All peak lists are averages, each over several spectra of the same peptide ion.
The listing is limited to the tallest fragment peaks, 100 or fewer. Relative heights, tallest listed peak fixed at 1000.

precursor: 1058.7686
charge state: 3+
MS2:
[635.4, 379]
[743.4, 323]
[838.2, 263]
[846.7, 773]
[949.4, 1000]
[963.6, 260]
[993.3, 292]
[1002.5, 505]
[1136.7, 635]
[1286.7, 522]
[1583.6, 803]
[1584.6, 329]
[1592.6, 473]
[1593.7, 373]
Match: NVKDDGNNS(ph)SENEVGGNNDVSSLNNDC(cam)VK (confidence 0.30); else NVKDDGNNSS(ph)ENEVGGNNDVSSLNNDC(cam)VK (confidence 0.25)
Too few site-determining ions to place the modification firmly.
Assigned peaks for the first candidate: 635.4 [y5] | 949.4 [y8] | 1592.6 [y15] | 846.7 [y16^2] | 743.4 [b7] | 1593.7 [y15 isotope]

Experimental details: The sample comes from Plasmodium falciparum. Ions fragmented via CID. Low-resolution MS/MS; allow 0.5 m/z on fragment masses.